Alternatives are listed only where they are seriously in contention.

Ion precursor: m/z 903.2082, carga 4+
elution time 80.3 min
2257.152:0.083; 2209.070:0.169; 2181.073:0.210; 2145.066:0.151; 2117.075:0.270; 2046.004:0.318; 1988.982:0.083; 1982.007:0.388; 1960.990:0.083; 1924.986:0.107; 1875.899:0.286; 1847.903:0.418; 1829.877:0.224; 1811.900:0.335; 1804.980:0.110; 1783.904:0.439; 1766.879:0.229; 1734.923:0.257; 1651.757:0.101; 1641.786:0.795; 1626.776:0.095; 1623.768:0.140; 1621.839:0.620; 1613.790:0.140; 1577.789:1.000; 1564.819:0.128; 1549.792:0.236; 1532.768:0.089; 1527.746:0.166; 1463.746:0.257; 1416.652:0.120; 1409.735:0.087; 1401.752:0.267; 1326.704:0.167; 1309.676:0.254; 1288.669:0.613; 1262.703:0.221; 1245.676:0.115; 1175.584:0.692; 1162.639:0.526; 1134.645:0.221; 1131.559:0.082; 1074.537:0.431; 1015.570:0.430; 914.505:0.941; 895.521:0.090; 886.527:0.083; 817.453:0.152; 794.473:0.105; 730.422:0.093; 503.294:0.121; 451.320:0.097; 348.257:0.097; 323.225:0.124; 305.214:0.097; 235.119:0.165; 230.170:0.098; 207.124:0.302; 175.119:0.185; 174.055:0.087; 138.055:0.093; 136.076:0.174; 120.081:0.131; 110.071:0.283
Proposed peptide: LIQERGWEFMWNERLGYILTC(cam)PSNLGTGLR
Certainty: probable, 90%
Modifications: carbamidomethylation on C21; Calculated mass: 3608.8021 Da; Intensity explained: 42%; Stretches of unproven order: L1-R14, N24-L25, G26-L29
Fragment annotation: imm F at 120.081, imm Y at 136.076, y1+ at 175.119, y5+ at 503.294, y7+ at 730.422, y8+ at 817.453, y9+ at 914.505, y10+ at 1074.537, y11+ at 1175.584, y12+ at 1288.669, y13+ at 1401.752, y14+ at 1564.819, y15+ at 1621.839, y16+ at 1734.923, a14+ at 1847.903, b14+ at 1875.899, a15+ at 1960.990, b15+ at 1988.982, b16+ at 2046.004, y19-NH3+ at 2117.075, a17+ at 2181.073, b17+ at 2209.070

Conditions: Species of origin: Rattus norvegicus. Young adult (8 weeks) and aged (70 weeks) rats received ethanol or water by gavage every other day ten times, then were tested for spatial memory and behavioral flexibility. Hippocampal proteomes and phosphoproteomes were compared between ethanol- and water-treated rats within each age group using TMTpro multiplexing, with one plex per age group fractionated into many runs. Recorded for this sample: material: hippocampus; time: aged (70 weeks old at start); tmt mix: ethanol gavage and water gavage rats; fraction: 1. Digested with trypsin. Data were collected on Q Exactive HF.